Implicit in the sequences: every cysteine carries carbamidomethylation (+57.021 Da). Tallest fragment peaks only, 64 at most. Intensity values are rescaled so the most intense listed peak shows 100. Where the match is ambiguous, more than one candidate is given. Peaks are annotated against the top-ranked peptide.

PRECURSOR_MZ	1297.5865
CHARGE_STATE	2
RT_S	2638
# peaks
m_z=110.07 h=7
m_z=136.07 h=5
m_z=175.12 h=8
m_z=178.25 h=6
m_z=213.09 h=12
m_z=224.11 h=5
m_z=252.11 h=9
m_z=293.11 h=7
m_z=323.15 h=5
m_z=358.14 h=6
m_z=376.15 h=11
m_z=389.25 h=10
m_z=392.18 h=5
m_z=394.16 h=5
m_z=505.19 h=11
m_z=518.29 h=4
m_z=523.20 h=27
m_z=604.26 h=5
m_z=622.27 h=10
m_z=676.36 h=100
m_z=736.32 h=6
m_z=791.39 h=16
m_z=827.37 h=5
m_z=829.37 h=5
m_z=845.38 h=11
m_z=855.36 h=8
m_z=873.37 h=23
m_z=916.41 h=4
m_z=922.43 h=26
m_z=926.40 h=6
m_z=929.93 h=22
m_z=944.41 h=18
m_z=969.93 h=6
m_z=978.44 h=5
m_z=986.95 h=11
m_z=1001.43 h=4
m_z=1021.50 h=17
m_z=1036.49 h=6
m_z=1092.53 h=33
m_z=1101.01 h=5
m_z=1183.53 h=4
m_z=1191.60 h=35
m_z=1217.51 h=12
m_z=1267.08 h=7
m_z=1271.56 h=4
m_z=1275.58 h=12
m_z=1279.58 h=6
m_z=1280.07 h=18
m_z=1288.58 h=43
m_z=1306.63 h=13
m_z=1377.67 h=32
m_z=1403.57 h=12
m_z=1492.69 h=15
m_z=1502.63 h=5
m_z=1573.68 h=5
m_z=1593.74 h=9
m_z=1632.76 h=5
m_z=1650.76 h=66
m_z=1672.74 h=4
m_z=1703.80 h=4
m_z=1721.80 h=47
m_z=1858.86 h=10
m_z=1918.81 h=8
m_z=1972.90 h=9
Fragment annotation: y(1) +R at 175.12 | y(3) +LT at 389.25 | y(4) +E at 518.29 | y(6) +GT at 676.36 | y(7) +D at 791.39 | y(8) +M at 922.43 | y(9) +V at 1021.50 | y(10) +A at 1092.53 | y(11) +V at 1191.60 | y(12) +D at 1306.63 | y(13) +A at 1377.67 | y(14) +D at 1492.69 | y(15) +T at 1593.74 | y(16) +G at 1650.76 | b(8) at 944.41 | b(9) +G at 1001.43 | b(11) +TD at 1217.51 | b(13) +AD at 1403.57 | b(14) +V at 1502.63 | b(15) +A at 1573.68 | b(16) +V at 1672.74 | b(18) +MD at 1918.81 | y(16)-H2O at 1632.76 | b(8)-H2O at 926.40 | a(8) at 916.41 | p-H2O++ at 1288.58 | internal NH-CO at 224.11 | internal NH at 252.11 | internal YE at 293.11 | internal YEV at 392.18 | Imm-H at 110.07 | Imm-Y at 136.07
Top candidate: [Acetyl]-ASYEVNHTGTDADVAVMDGTELTR, very low, 35%
Precursor neutral mass: 2593.158 Da

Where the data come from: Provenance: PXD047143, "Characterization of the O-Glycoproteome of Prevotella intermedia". Species sampled: Prevotella intermedia ATCC 25611 = DSM 20706. Sample conditions: strain: ATCC 25611. The peptides come from proteins digested with trypsin. The mass spectrometer was Orbitrap Fusion Lumos.